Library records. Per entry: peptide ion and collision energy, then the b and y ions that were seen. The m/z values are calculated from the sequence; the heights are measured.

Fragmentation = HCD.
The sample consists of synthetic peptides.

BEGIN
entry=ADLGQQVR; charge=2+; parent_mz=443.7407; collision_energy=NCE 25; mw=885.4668
m/z (Th)|Rel. Int. %|Ion
175.119|9|y1
187.071|15|b2
265.656|3|y4^2
274.187|8|y2
294.167|1|y5^2
300.155|6|b3
350.709|34|y6^2
357.177|3|b4
402.246|16|y3
408.222|3|y7^2
485.235|2|b5
530.305|23|y4
587.326|100|y5
613.294|1|b6
700.410|33|y6
712.362|1|b7
815.437|7|y7
END

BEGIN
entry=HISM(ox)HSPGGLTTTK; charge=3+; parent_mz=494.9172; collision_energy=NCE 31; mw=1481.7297
m/z (Th)|Rel. Int. %|Ion
147.113|24|y1
248.160|9|y2
251.150|17|b2
311.642|45|b5^2
355.158|78|b6^2
387.721|59|y8^2
431.237|11|y9^2
450.256|6|y4
460.706|6|b9^2
485.218|7|b4
573.285|5|y11^2
616.801|10|y12^2
620.361|7|y6
622.277|12|b5
677.383|19|y7
709.309|7|b6
774.436|100|y8
861.468|9|y9
END

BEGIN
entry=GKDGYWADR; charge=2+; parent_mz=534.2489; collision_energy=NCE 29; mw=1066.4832
m/z (Th)|Rel. Int. %|Ion
175.119|16|y1
186.124|33|b2
290.146|3|y2
301.151|14|b3
358.172|3|b4
361.183|11|y3
505.738|9|y8^2
521.235|4|b5
547.262|26|y4
707.315|2|b6
710.326|12|y5
767.347|49|y6
778.352|1|b7
882.374|100|y7
893.379|4|b8
END

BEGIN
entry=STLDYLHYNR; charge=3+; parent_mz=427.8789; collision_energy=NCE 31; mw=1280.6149
m/z (Th)|Rel. Int. %|Ion
175.119|13|y1
189.087|20|b2
289.162|13|y2
295.146|51|y4^2
351.688|20|y5^2
415.706|2|b7^2
433.219|24|y6^2
452.225|57|y3
490.733|46|y7^2
547.275|22|y8^2
589.284|100|y4
597.799|2|y9^2
702.368|36|y5
865.432|20|y6
980.458|21|y7
END

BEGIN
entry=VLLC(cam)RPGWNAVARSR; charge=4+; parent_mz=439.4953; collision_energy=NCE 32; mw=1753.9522
m/z (Th)|Rel. Int. %|Ion
175.119|2|y1
209.630|1|y3^2
213.160|5|b2
245.148|1|y4^2
262.151|1|y2
294.682|1|y5^2
321.691|1|b5^2
326.244|1|b3
330.201|1|y6^2
371.869|1|y10^3
387.222|1|y7^2
423.902|1|y11^3
477.246|18|y12^3
480.262|1|y8^2
489.289|2|y4
508.773|1|y9^2
514.941|100|y13^3
548.790|2|b9^2
552.635|50|y14^3
557.299|16|y10^2
588.358|1|y5
635.350|1|y11^2
642.376|1|b5
659.395|1|y6
715.365|2|y12^2
771.907|1|y13^2
773.438|1|y7
1096.572|1|b9
END

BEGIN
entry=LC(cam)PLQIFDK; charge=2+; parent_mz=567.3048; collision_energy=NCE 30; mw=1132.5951
m/z (Th)|Rel. Int. %|Ion
147.113|2|y1
262.140|3|y2
274.122|30|b2
371.175|1|b3
409.208|5|y3
430.747|18|y7^2
510.763|8|y8^2
522.292|6|y4
612.317|1|b5
650.351|7|y5
763.435|6|y6
860.488|100|y7
1020.518|2|y8
END

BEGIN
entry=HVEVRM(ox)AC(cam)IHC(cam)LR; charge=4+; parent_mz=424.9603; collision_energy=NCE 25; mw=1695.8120
m/z (Th)|Rel. Int. %|Ion
175.119|16|y1
224.620|3|y3^2
237.135|23|b2
288.203|17|y2
293.150|28|y4^2
311.177|7|b5^2
349.692|5|y5^2
366.177|32|b3
384.695|2|b6^2
411.532|2|y9^3
417.202|19|b10^3
420.213|11|b7^2
429.707|4|y6^2
444.555|80|y10^3
448.234|100|y3
465.226|10|y7^2
470.546|7|b11^3
487.569|45|y11^3
500.229|41|b8^2
508.241|3|b12^3
520.592|84|y12^3
538.744|6|y8^2
556.771|23|b9^2
585.293|45|y4
621.347|2|b5
625.300|5|b10^2
666.328|2|y10^2
698.377|4|y5
730.850|4|y11^2
858.407|2|y6
999.450|2|b8
1112.534|1|b9
END

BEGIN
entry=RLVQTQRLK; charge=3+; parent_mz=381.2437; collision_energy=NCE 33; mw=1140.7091
m/z (Th)|Rel. Int. %|Ion
147.113|18|y1
249.163|1|b4^2
260.197|4|y2
270.192|100|b2
323.206|4|y5^2
369.261|96|b3
416.298|17|y3
441.767|29|b7^2
497.319|23|b4
498.309|12|b8^2
544.357|37|y4
598.367|6|b5
645.404|61|y5
726.426|5|b6
773.463|10|y6
END

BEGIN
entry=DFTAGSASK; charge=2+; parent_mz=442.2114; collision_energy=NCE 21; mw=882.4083
m/z (Th)|Rel. Int. %|Ion
147.113|13|y1
234.145|1|y2
263.103|29|b2
305.182|1|y3
311.164|5|y7^2
364.150|10|b3
384.698|3|y8^2
392.214|2|y4
435.187|1|b4
449.235|26|y5
520.273|37|y6
621.320|100|y7
END

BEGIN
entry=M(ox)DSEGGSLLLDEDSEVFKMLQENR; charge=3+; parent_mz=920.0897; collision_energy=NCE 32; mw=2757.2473
m/z (Th)|Rel. Int. %|Ion
175.119|12|y1
263.070|100|b2
289.162|23|y2
350.102|34|b3
418.204|11|y3
459.745|4|y7^2
479.144|9|b4
533.279|7|y8^2
546.263|27|y4
582.813|5|y9^2
659.347|41|y5
680.219|6|b7
690.851|17|y11^2
748.364|11|y12^2
790.388|50|y6
793.303|4|b8
812.885|24|y13^2
870.399|41|y14^2
906.387|3|b9
918.483|40|y7
926.941|50|y15^2
983.483|39|y16^2
1040.025|20|y17^2
1065.551|49|y8
1083.541|15|y18^2
1112.052|16|y19^2
1140.562|42|y20^2
1164.619|17|y9
1205.084|11|y21^2
1248.600|14|y22^2
1293.662|9|y10
1380.694|21|y11
1495.721|15|y12
1624.764|8|y13
1739.791|15|y14
1852.875|10|y15
END

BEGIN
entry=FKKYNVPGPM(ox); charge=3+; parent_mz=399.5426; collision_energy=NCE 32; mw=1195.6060
m/z (Th)|Rel. Int. %|Ion
166.053|100|y1
263.106|51|y2
276.171|14|b2
320.127|16|y3
390.724|16|b6^2
417.180|22|y4
439.250|5|b7^2
467.761|44|b8^2
567.329|13|b4
681.372|12|b5
780.440|20|b6
934.515|6|b8
END

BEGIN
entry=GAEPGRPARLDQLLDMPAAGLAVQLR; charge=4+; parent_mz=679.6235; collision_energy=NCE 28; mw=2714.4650
m/z (Th)|Rel. Int. %|Ion
129.066|1|b2
175.119|3|y1
258.108|1|b3
258.169|1|y4^2
288.203|4|y2
293.687|2|y5^2
350.229|5|y6^2
378.740|2|y7^2
414.259|2|y8^2
416.262|15|y3
498.303|20|y10^2
515.330|38|y4
530.618|6|b15^3
560.797|2|b11^2
563.824|1|y11^2
568.284|2|b6
574.298|4|b16^3
586.367|57|y5
606.649|7|b17^3
621.337|1|y12^2
624.826|1|b12^2
630.328|7|b18^3
654.007|6|b19^3
665.337|1|b7
673.014|8|b20^3
681.368|3|b13^2
699.451|10|y6
710.709|1|b21^3
734.388|1|b22^3
737.910|4|b14^2
756.473|35|y7
795.423|66|b15^2
827.510|18|y8
860.944|100|b16^2
892.475|1|b9
898.547|6|y9
944.989|46|b18^2
980.507|14|b19^2
995.600|5|y10
1009.018|69|b20^2
1065.560|4|b21^2
1101.078|3|b22^2
1150.613|1|b23^2
END

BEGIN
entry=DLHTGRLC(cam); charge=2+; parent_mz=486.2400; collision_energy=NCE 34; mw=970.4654
m/z (Th)|Rel. Int. %|Ion
179.048|16|y1
229.118|3|b2
292.133|3|y2
340.677|7|b6^2
366.177|23|b3
372.185|100|y6^2
397.219|3|b7^2
428.727|7|y7^2
448.234|1|y3
467.225|2|b4
505.255|19|y4
606.303|48|y5
680.347|1|b6
743.362|12|y6
793.432|1|b7
856.446|1|y7
END